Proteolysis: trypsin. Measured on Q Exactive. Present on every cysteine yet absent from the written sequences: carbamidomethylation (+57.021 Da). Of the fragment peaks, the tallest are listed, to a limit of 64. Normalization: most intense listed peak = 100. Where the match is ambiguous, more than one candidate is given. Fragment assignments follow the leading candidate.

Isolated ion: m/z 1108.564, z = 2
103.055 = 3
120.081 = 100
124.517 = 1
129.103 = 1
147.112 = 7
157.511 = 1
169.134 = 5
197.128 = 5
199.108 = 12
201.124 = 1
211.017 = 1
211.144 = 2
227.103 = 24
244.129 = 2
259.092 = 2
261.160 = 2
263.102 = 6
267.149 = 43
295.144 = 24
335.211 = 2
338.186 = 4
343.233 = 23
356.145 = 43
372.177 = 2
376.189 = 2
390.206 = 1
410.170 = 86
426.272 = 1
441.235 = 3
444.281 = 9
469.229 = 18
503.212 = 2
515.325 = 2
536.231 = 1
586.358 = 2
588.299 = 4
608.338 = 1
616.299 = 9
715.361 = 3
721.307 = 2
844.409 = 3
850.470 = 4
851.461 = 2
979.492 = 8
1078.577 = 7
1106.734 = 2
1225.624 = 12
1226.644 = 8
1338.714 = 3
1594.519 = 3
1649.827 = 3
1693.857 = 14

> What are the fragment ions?
ion	m/z
Imm-F	120.08
y1-H2O	129.10
y1	147.11
PV-CO internal	169.13
PV internal	197.13
TP internal	199.11
LP internal	211.14
PE internal	227.10
TAA internal	244.13
EE internal	259.09
IF internal	261.16
FD internal	263.10
a2	267.15
b2	295.14
y3	343.23
PEE internal	356.15
EEI internal	372.18
FDL internal	376.19
b3	410.17
y4-H2O	426.27
y4	444.28
LPEE internal	469.23
y5	515.33
y6	586.36
PEEIF internal	616.30
PEEIFV internal	715.36
y8	850.47
y9	979.49
y10	1078.58
y11	1225.62
y12	1338.71
y15	1693.86

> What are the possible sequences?
FFDLPEEIFVEYTAATPVK
ID confidence: near certain

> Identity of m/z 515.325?
The peak at m/z 515.325 comes from y5, that is, the last 5 residues (ATPVK), charge 1+.

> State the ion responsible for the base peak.
m/z 120.081, ion Imm-F, the immonium ion of phenylalanine.